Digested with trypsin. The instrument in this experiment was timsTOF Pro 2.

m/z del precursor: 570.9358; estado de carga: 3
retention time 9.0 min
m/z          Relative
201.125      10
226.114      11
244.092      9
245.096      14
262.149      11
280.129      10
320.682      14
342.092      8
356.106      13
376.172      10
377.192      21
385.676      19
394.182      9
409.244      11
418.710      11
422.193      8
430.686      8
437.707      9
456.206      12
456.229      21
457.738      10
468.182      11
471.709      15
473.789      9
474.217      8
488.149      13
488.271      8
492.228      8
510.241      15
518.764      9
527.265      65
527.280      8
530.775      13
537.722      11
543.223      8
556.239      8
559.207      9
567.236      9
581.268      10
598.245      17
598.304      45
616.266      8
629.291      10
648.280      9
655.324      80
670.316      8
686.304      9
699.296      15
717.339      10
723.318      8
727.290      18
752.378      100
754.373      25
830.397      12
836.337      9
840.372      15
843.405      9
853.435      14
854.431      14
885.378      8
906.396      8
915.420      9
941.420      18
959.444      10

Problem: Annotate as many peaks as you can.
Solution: y(2)+ at 262.15, y(4)+ at 456.23, y(5)+ at 527.27, y(6)+ at 598.30, y(7)+ at 655.32, y(8)+ at 752.38, y(9)+ at 853.44, b(5)+ at 616.27, b(8)+ at 959.44, y(5)-NH3+ at 510.24, y(6)-NH3+ at 581.27, y(9)-NH3++ at 418.71, b(5)-H2O+ at 598.25, b(6)-H2O+ at 727.29, b(7)-H2O+ at 840.37, b(8)-H2O+ at 941.42, b(8)-NH3++ at 471.71, b(13)-NH3++ at 648.28, internal DQ at 244.09, y(9)+ iso1 at 854.43

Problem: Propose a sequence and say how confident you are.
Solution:
#1 EKDQDELTPGAAGHSR [99%]

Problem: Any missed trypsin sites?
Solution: The count is 1, after K2.

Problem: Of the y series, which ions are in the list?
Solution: y2, y4, y5, y6, y7, y8 and y9.

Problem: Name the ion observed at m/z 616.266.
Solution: m/z: 616.266 | Ion: b(5)+ | Description: the first 5 residues (EKDQD), charge 1+